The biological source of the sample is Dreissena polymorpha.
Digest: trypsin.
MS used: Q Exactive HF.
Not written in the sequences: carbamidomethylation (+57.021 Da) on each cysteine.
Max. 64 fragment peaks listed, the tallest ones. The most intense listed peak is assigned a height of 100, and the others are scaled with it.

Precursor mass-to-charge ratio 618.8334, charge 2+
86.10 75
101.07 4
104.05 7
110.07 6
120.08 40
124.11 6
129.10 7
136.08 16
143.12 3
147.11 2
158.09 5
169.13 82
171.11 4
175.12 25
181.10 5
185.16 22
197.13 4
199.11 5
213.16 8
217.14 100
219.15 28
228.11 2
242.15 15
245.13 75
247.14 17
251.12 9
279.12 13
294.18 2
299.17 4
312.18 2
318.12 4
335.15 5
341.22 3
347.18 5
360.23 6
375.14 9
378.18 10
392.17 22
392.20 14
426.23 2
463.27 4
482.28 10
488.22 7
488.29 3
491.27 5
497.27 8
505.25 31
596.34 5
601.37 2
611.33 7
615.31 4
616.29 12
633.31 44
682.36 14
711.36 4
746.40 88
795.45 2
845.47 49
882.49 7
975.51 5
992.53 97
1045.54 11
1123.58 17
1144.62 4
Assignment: IMFVLQIGCR
Confidence in the match: 0.99
Calculated monoisotopic mass: 1235.6519 Da | Matched intensity: 80% | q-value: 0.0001 | Protein match: Reelin (DPMN_131701, A0A9D4FR46) | Position in protein: 2158-2167 | Precursor neutral mass: 1235.652 Da | Order not fixed by the main ion series: none
Annotation: [(86.10, "immonium L/I"), (101.07, "immonium Q"), (104.05, "immonium M"), (120.08, "immonium F"), (143.12, "internal IG-28"), (158.09, "y1-17"), (171.11, "internal IG"), (175.12, "y1"), (185.16, "internal VL-28"), (213.16, "internal VL"), (217.14, "a2"), (219.15, "internal FV-28"), (242.15, "internal LQ"), (245.13, "b2"), (247.14, "internal FV"), (251.12, "internal MF-28"), (279.12, "internal MF"), (299.17, "internal QIG"), (318.12, "y2-17"), (335.15, "y2"), (341.22, "internal VLQ"), (360.23, "internal FVL"), (375.14, "y3-17"), (378.18, "internal MFV"), (392.17, "y3"), (392.20, "b3"), (463.27, "a4"), (488.22, "y4-17"), (491.27, "b4"), (505.25, "y4"), (616.29, "y5-17"), (633.31, "y5"), (746.40, "y6"), (845.47, "y7"), (975.51, "y8-17"), (992.53, "y8"), (1123.58, "y9")]